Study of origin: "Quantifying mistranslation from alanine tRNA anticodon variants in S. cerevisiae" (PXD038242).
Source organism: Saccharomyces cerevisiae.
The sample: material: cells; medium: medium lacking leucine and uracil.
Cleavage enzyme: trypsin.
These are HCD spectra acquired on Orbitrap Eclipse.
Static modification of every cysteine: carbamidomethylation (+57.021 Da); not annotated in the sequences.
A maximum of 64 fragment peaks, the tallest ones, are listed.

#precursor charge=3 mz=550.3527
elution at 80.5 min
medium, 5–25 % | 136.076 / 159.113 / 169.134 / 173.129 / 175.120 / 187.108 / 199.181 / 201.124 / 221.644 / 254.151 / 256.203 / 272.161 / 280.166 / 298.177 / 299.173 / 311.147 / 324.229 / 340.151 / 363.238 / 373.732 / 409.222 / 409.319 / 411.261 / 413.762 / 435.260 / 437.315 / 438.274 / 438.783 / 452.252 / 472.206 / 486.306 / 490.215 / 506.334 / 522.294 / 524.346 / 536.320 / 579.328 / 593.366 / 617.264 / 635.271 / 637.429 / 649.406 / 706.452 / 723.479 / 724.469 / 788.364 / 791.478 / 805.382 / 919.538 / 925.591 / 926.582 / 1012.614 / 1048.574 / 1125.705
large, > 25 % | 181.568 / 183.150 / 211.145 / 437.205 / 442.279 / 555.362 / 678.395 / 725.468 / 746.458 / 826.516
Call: ISPILISVTK[Acetyl]LPK[Acetyl]R
Match confidence: fairly high, 90%
Next best: none in contention
Mods: acetylation on K10 and acetylation on K13
Molecular formula: C77H137N19O20
Calculated mass: 1648.0287 Da
Explained intensity: 55%
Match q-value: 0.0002
Organism: Saccharomyces cerevisiae
Observed mass: 1648.036 Da
Residues the ladder does not order: I1-S2, P12-K13
Ion assignments: 175.120: y1 | 442.279: y3 | 221.644: y3++ | 555.362: y4 | 725.468: y5 | 363.238: y5++ | 826.516: y6 | 413.762: y6++ | 925.591: y7 | 1012.614: y8 | 1125.705: y9 | 201.124: b2 | 298.177: b3 | 411.261: b4 | 524.346: b5 | 637.429: b6 | 724.469: b7 | 280.166: b3-H2O | 506.334: b5-H2O | 706.452: b7-H2O | 173.129: a2 | 159.113: int. SV-CO | 183.150: int. PI-CO | 187.108: int. SV | 211.145: int. PI | 254.151: int. TK[Acetyl]-H2O | 272.161: int. TK[Acetyl] | 324.229: int. PIL | 437.315: int. PILI